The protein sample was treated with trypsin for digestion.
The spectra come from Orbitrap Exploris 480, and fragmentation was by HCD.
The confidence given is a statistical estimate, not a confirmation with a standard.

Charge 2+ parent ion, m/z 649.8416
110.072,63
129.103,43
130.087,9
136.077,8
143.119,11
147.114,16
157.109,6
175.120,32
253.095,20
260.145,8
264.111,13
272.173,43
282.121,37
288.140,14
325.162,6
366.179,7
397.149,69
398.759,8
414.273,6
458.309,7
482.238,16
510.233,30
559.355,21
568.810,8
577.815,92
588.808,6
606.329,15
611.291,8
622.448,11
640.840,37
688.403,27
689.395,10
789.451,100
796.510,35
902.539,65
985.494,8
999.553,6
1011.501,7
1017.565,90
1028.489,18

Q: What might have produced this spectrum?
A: SGHDITETGLLR
Match confidence: very high, 99%

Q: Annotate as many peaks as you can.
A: 789.45 y7, 577.82 y10^2, 1017.57 y9, 397.15 b4, 902.54 y8, 110.07 immonium H, 640.84 parent-18^2, 282.12 b3, 175.12 y1, 510.23 b5, 688.40 y6, 559.36 y5, 253.10 int HD, 482.24 a5, 606.33 y11^2, 264.11 b3-18, 568.81 y10-18^2, 366.18 int HDI, 458.31 y4, 999.55 y9-18, 157.11 y1-18